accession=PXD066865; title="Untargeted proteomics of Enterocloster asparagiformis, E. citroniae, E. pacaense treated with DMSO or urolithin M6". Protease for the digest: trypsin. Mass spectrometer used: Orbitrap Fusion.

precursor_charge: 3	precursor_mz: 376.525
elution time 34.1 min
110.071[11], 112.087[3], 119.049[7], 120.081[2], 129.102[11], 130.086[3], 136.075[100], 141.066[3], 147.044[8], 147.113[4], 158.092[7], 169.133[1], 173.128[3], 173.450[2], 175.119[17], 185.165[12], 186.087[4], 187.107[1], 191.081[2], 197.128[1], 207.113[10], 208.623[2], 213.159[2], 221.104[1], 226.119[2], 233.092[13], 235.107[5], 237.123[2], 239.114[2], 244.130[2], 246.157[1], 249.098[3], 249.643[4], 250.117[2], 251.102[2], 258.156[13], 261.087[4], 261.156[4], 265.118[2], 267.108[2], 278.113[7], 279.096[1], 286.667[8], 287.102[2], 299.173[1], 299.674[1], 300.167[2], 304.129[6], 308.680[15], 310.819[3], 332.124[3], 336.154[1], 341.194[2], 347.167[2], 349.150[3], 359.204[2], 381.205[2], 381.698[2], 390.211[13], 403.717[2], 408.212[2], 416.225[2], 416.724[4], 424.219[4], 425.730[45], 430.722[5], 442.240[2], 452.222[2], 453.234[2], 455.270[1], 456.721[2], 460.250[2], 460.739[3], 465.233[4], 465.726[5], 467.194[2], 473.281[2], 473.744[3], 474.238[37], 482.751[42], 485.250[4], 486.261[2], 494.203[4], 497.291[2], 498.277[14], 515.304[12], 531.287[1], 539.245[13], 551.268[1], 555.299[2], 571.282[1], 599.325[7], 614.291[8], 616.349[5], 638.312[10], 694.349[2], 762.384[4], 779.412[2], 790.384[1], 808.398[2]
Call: YNAYTPSRR [99%]
Modifications: none
Intensity explained: 65%
Bond coverage: 6 of 8
Precursor neutral mass: 1126.553 Da
Annotated peaks: 175.119: y1 | 515.304: y4 | 258.156: y4^2+ | 616.349: y5 | 308.680: y5^2+ | 779.412: y6 | 390.211: y6^2+ | 425.730: y7^2+ | 482.751: y8^2+ | 278.113: b2 | 349.150: b3 | 158.092: y1-17 | 497.291: y4-18 | 498.277: y4-17 | 249.643: y4-17^2+ | 599.325: y5-17 | 299.674: y5-18^2+ | 300.167: y5-17^2+ | 762.384: y6-17 | 381.205: y6-18^2+ | 381.698: y6-17^2+ | 416.724: y7-18^2+ | 473.744: y8-18^2+ | 474.238: y8-17^2+ | 261.087: b2-17 | 332.124: b3-17 | 494.203: b4-18 | 250.117: a2 | 186.087: internal-NA | 207.113: internal-AY-28 | 235.107: internal-AY | 237.123: internal-YT-28 | 265.118: internal-YT | 336.154: internal-AYT | 341.194: internal-PSR | 442.240: internal-TPSR | 112.087: R-17 immonium | 136.075: Y immonium